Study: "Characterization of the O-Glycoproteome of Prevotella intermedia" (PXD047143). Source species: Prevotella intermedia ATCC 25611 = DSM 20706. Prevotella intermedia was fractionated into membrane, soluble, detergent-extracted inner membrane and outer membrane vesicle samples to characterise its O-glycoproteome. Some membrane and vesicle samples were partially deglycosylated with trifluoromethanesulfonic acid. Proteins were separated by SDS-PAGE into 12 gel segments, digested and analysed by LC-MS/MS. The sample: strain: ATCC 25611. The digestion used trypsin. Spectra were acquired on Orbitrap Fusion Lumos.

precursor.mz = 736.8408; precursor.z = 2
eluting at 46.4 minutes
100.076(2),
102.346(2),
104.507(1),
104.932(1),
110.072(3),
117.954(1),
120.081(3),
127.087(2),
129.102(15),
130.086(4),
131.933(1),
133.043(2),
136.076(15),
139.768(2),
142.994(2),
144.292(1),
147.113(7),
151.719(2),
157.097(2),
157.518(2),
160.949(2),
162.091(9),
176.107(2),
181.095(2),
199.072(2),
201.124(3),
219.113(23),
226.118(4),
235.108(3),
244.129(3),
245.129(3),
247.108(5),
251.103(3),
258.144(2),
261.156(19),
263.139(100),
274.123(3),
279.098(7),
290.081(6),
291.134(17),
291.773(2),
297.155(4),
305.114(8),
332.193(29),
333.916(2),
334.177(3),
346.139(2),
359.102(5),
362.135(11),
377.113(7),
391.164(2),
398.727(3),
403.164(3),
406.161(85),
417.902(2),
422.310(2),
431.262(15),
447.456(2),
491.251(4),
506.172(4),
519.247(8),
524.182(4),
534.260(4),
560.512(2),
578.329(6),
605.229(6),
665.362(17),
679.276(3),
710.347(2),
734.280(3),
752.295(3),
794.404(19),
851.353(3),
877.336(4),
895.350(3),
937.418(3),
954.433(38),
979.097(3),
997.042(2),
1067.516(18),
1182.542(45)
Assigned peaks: 100.076 -> a1, 120.081 -> immonium F, 129.102 -> y1-H2O, 130.086 -> y1-NH3, 133.043 -> immonium C(cam), 136.076 -> immonium Y, 147.113 -> y1, 235.108 -> internal SF, 244.129 -> y2-NH3, 251.103 -> internal YD-CO, 261.156 -> y2, 263.139 -> a2, 274.123 -> internal LC[+57.0215], 279.098 -> internal YD, 290.081 -> internal C[+57.0215]E, 291.134 -> b2, 332.193 -> y3, 334.177 -> internal SFV, 359.102 -> internal C[+57.0215]ES-H2O, 377.113 -> internal C[+57.0215]ES, 403.164 -> internal LC[+57.0215]E, 406.161 -> b3, 431.262 -> y4, 491.251 -> a4, 519.247 -> b4, 524.182 -> internal C[+57.0215]ESF, 534.260 -> y9(2+), 578.329 -> y5, 665.362 -> y6, 679.276 -> b5, 794.404 -> y7, 877.336 -> b7-H2O, 895.350 -> b7, 954.433 -> y8, 1067.516 -> y9, 1182.542 -> y10
Candidate: [+26.0157]-TYDLC[+57.0215]ESFVANK
Reliability: 80%
Measured neutral mass: 1471.667 Da